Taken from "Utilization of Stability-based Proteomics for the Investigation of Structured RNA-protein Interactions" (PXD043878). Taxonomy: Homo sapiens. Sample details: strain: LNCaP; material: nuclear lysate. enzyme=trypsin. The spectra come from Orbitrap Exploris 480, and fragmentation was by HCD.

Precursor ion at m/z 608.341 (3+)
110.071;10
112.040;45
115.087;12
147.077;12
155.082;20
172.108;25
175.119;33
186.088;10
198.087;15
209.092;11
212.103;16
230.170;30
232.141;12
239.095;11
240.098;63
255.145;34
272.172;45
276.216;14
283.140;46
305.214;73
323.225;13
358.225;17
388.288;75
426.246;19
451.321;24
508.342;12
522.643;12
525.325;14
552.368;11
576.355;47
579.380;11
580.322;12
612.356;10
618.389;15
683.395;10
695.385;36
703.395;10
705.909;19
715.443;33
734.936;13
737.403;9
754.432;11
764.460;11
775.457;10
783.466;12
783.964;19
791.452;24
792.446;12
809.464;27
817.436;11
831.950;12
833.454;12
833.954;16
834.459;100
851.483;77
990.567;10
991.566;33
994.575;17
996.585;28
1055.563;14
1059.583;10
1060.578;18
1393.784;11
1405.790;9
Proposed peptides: {"(ac)-SQPGQK(tmtpro)PAASPRPR": "99%"}
Elemental formula: C72[13C]7H132N24[15N]2O23; Theoretical neutral mass: 1822.0134 Da; Explained intensity: 45%; Bonds covered: 9 of 13; Source protein: Isoform 5 of Calpastatin (CAST, P20810-5)
Ions assigned: y1 at 175.119, y2 at 272.172, y4 at 525.325, y5 at 612.356, y6 at 683.395, y7 at 754.432, y8 at 851.483, y8++ at 426.246, y11++ at 734.936, y12++ at 783.466, y12+++ at 522.643, y2-NH3 at 255.145, y7-NH3 at 737.403, y8-NH3 at 834.459, b2-H2O at 240.098, internal-QPG at 283.140, internal-PAASPR at 580.322, internal-GQK(tmtpro) at 618.389, internal-PGQK(tmtpro) at 715.443, cleaved tag at 305.214, y12++ iso1 at 783.964